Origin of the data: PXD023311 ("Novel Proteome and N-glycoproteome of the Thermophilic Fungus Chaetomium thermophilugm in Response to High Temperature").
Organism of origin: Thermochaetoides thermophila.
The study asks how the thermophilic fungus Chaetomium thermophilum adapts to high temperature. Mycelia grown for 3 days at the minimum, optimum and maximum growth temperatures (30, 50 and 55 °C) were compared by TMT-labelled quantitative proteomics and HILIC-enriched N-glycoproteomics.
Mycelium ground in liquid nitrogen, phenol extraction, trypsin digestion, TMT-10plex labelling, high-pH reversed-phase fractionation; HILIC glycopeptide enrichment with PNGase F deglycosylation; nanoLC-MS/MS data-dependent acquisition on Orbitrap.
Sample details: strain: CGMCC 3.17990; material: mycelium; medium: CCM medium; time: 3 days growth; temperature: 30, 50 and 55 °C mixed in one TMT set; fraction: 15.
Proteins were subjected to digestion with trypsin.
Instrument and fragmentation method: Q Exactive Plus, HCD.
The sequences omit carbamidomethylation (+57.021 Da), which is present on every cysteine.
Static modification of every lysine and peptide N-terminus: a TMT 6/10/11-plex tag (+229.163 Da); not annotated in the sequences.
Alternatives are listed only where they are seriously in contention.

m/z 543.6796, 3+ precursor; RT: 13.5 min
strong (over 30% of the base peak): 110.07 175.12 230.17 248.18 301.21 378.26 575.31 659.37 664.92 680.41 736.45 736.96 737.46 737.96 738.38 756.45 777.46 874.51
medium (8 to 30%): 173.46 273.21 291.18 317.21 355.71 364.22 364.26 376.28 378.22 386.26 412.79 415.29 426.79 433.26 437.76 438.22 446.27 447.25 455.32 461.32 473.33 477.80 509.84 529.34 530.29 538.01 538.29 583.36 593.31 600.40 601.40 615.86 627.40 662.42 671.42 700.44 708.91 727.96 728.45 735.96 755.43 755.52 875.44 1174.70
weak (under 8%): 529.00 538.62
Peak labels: 175.12 y1 +R; 583.36 y5; 680.41 y6 +P; 777.46 y7 +P; 874.51 y8 +P; 437.76 y8^2; 664.92 y10^2 +PK; 301.21 b1 +A; 755.52 b3 +PK; 378.26 b3^2; 426.79 b4^2 +P; 671.42 b9^2; 727.96 b10^2 +I; 662.42 b9-H2O^2; 273.21 a1; 230.17 intact tag
Possible sequences:
- APKPPPPPTIR | firm, 99%
Monoisotopic mass: 1628.0179 Da | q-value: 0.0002
Probable second peptide in the scan: IVGQEHYEVATR, 3+, precursor 544.30. Ions: 446.27 y4; 575.31 y5; 627.40 b4; 738.38 y6; 756.45 b5; 875.44 y7